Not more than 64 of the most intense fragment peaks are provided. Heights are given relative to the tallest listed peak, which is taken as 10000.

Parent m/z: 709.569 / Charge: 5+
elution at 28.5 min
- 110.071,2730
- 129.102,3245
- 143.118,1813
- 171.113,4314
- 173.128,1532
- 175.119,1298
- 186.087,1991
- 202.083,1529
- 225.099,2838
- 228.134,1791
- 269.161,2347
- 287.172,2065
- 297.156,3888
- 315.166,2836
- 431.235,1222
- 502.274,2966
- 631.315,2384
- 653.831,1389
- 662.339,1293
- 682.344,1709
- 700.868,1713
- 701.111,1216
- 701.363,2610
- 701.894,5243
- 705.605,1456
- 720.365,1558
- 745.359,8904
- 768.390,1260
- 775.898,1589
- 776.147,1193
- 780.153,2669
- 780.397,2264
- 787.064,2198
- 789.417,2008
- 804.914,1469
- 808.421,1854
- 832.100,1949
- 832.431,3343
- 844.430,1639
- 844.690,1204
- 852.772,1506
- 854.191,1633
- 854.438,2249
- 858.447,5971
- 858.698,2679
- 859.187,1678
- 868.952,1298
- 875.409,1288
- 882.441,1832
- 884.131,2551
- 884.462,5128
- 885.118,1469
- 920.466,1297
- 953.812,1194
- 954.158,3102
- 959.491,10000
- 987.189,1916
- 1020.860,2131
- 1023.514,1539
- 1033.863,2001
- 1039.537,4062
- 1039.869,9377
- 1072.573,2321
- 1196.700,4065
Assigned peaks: {"959.491": "y8", "1039.869": "y28^3 isotope", "745.359": "y6", "858.447": "y7", "171.113": "b2", "1039.537": "y28^3", "297.156": "b4-H2O", "502.274": "y4", "315.166": "b4", "110.071": "Imm-H", "631.315": "y5", "1072.573": "y9", "287.172": "a4", "882.441": "y23^3", "143.118": "a2", "228.134": "b3", "202.083": "GGS internal", "804.914": "y14^2", "653.831": "y11-NH3^2", "175.119": "y1", "868.952": "y15^2", "662.339": "y11^2", "431.235": "y3", "953.812": "y25^3"}
Hits:
- IGGSIGTVTLHNDIVDSQKVADHNITINEAQQR [99%]
Elemental formula: C149H247N47O53
Calculated monoisotopic mass: 3542.8077 Da
Explained intensity: 47%
Backbone bonds with an ion: 17 of 32
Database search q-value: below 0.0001
Protein: Membrane protein insertase YidC (yidC, B2URJ4)
Protein's organism: Akkermansia muciniphila
Measured neutral mass: 3542.809 Da

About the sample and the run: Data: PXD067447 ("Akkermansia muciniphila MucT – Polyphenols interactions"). The biological material was derived from Akkermansia muciniphila ATCC BAA-835. Experimental condition: strain: MucT (ATCC BAA-835); material: cells; medium: basal medium; treatment: vehicle control; time: 21 h. The peptides come from proteins digested with trypsin. Spectra were recorded on Orbitrap Exploris 480 using HCD fragmentation.